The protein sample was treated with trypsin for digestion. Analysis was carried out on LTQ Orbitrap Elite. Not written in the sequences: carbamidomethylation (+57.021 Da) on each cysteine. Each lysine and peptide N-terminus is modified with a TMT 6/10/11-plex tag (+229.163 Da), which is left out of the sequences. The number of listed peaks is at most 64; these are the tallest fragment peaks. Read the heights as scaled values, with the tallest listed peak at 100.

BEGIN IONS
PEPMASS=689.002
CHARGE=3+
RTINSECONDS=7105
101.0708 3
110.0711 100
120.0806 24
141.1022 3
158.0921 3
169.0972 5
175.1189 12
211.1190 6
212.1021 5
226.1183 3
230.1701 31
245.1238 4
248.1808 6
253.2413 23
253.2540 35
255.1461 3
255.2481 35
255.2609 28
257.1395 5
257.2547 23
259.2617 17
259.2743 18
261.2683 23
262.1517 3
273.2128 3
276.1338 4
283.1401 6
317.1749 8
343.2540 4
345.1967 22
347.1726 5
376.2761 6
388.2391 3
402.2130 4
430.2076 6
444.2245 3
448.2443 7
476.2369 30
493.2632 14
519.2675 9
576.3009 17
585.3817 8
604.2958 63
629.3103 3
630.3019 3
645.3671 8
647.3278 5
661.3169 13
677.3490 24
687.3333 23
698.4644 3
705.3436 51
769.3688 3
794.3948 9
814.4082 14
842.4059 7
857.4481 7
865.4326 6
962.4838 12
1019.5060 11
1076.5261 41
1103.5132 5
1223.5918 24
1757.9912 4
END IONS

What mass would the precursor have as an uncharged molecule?
2063.984 Da. Working: subtract the proton mass 1.00728 from the m/z, then multiply by 3.

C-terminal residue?
Arginine, i.e. R.

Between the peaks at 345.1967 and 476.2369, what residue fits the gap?
The separation is 131.0402, consistent with methionine (M) at residue mass 131.0405.

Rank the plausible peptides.
1. DMQTHFGGPAFQAWSR	99%

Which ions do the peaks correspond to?
- immonium Q, 101.0708
- immonium H, 110.0711
- immonium F, 120.0806
- int(PA-CO), 141.1022
- y1-NH3, 158.0921
- int(PA), 169.0972
- y1, 175.1189
- int(GGP), 212.1021
- int(GPA), 226.1183
- whole tag, 230.1701
- y2-NH3, 245.1238
- y2, 262.1517
- int(FQ), 276.1338
- int(GGPA), 283.1401
- b1, 345.1967
- int(AFQ), 347.1726
- int(PAFQ), 444.2245
- a2, 448.2443
- b2, 476.2369
- y4, 519.2675
- a3, 576.3009
- b3, 604.2958
- y5-H2O, 629.3103
- y5-NH3, 630.3019
- y5, 647.3278
- a4, 677.3490
- b4-H2O, 687.3333
- b4, 705.3436
- y6, 794.3948
- a5, 814.4082
- b5, 842.4059
- y7, 865.4326
- y8, 962.4838
- y9, 1019.5060
- y10, 1076.5261
- b8, 1103.5132
- y11, 1223.5918
Further peaks fit a co-eluting peptide: LLELGPKPDVAAQTR (3+, m/z 689.42): b3 585.3817, y6 645.3671, b4 698.4644, y8 857.4481